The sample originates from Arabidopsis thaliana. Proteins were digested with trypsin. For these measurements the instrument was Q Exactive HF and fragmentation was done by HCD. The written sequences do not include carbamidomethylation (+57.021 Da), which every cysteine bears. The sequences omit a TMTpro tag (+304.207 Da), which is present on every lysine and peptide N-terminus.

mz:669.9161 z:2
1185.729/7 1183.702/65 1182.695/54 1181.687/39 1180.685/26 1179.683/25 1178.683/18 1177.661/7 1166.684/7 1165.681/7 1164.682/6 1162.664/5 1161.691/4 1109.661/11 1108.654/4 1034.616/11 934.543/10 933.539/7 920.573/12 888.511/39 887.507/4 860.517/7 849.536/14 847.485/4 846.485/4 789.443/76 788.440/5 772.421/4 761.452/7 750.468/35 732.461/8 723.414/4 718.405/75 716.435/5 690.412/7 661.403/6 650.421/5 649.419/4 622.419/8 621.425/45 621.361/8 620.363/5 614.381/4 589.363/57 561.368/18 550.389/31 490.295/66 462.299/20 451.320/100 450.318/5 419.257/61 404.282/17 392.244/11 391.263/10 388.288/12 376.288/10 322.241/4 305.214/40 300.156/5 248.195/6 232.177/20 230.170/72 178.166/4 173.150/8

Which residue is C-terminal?
Lysine, symbol K.

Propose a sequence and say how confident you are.
  NAVEAVK: firm

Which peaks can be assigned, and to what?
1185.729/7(?) 1183.702/65(?) 1182.695/54(?) 1181.687/39(?) 1180.685/26(?) 1179.683/25(?) 1178.683/18(?) 1177.661/7(?) 1166.684/7(?) 1165.681/7(?) 1164.682/6(?) 1162.664/5(?) 1161.691/4(?) 1109.661/11(?) 1108.654/4(?) 1034.616/11(?) 934.543/10(?) 933.539/7(?) 920.573/12(y6) 888.511/39(b6) 887.507/4(?) 860.517/7(a6) 849.536/14(y5) 847.485/4(?) 846.485/4(?) 789.443/76(b5) 788.440/5(?) 772.421/4(b5-NH3) 761.452/7(a5) 750.468/35(y4) 732.461/8(y4-H2O) 723.414/4(?) 718.405/75(b4) 716.435/5(?) 690.412/7(a4) 661.403/6(precursor-NH3^2) 650.421/5(?) 649.419/4(?) 622.419/8(?) 621.425/45(y3) 621.361/8(?) 620.363/5(?) 614.381/4(?) 589.363/57(b3) 561.368/18(a3) 550.389/31(y2) 490.295/66(b2) 462.299/20(a2) 451.320/100(y1) 450.318/5(?) 419.257/61(b1) 404.282/17(?) 392.244/11(?) 391.263/10(a1) 388.288/12(?) 376.288/10(?) 322.241/4(?) 305.214/40(cleaved tag) 300.156/5(int AVE) 248.195/6(?) 232.177/20(?) 230.170/72(?) 178.166/4(?) 173.150/8(?)

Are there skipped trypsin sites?
None were missed.

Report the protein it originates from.
2,3-bisphosphoglycerate-independent phosphoglycerate mutase 1 (PGM1, O04499), residues 238 to 244.